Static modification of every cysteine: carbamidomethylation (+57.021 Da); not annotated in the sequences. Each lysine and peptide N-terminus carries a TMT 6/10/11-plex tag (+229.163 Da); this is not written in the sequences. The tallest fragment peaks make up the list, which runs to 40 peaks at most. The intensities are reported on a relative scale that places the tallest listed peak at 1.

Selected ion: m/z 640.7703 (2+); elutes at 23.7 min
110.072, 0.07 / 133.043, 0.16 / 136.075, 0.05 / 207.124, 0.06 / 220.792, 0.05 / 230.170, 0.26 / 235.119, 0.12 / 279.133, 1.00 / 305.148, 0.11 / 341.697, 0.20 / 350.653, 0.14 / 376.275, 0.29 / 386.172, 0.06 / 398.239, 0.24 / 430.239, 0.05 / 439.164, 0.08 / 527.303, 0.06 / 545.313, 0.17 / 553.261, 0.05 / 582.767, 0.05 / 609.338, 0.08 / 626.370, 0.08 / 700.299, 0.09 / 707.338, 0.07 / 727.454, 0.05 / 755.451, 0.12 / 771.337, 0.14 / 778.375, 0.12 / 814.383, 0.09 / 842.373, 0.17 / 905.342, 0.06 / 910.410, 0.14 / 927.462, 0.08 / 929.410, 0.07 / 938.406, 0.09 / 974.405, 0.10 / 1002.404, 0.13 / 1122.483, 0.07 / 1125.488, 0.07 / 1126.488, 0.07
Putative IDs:
  YCM(ox)AACPY	near certain
Matched intensity: 50%
Bond coverage: 5 of 7
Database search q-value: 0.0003
Labelled peaks: y2 279.133 | y3 439.164 | b2 553.261 | b3 700.299 | b4 771.337 | b5 842.373 | b6 1002.404 | b4-CH4SO 707.338 | b5-CH4SO 778.375 | b6-CH4SO 938.406 | a5 814.383 | a6 974.405 | imm. C(cam) 133.043 | imm. Y 136.075 | cleaved tag 230.170

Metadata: Organism(s): Oceanidesulfovibrio marinus. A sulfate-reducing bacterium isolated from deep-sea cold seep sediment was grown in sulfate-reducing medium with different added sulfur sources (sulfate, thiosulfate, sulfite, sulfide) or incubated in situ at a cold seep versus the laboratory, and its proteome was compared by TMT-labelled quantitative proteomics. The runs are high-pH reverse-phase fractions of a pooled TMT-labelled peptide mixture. Sample details: run type: fraction series; strain: CS1; material: cells. Proteolytic enzyme: trypsin. For these measurements the instrument was Q Exactive Plus and fragmentation was done by HCD.